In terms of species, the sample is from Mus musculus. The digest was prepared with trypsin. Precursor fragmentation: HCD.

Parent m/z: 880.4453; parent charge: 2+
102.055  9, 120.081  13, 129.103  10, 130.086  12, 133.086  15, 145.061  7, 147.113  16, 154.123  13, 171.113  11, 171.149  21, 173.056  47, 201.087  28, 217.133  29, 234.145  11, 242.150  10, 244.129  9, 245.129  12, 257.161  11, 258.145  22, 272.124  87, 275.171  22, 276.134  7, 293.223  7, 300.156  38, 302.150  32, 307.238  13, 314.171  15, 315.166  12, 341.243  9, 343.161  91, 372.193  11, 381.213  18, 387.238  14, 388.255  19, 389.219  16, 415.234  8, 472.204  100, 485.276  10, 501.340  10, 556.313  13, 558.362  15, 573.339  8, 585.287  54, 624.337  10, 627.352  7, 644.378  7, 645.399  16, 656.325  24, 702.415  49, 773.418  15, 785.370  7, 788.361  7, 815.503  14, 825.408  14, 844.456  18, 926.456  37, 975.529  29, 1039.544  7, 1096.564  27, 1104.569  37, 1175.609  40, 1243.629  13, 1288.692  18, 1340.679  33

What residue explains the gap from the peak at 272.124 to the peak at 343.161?
A residue mass of 71.037, that of alanine (A), matches the observed gap of 71.037.

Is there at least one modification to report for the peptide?
Yes, specifically carbamylation on the N-terminus and carbamidomethylation on C8.

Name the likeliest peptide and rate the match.
- (carb)-EVAELAEC(cam)IGSGLIQK, probability 90%

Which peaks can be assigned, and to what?
ion	m/z
immonium E	102.055
y1-H2O+	129.103
y1-NH3+	130.086
a1+	145.061
y1+	147.113
int. VA	171.113
b1+	173.056
int. AE	201.087
int. IQ	242.150
a2+	244.129
y2-H2O+	257.161
y2-NH3+	258.145
b2+	272.124
y2+	275.171
int. VAE	300.156
int. AEL	314.171
a3+	315.166
b3+	343.161
y3+	388.255
b4+	472.204
y4+	501.340
y5+	558.362
b5+	585.287
y6+	645.399
b6+	656.325
y7+	702.415
b7+	785.370
y8+	815.503
y9+	975.529
y10+	1104.569
y11+	1175.609
y12+	1288.692

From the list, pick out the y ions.
y1, y2, y3, y4, y5, y6, y7, y8, y9, y10, y11 and y12.

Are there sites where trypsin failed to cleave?
Missed sites: 0.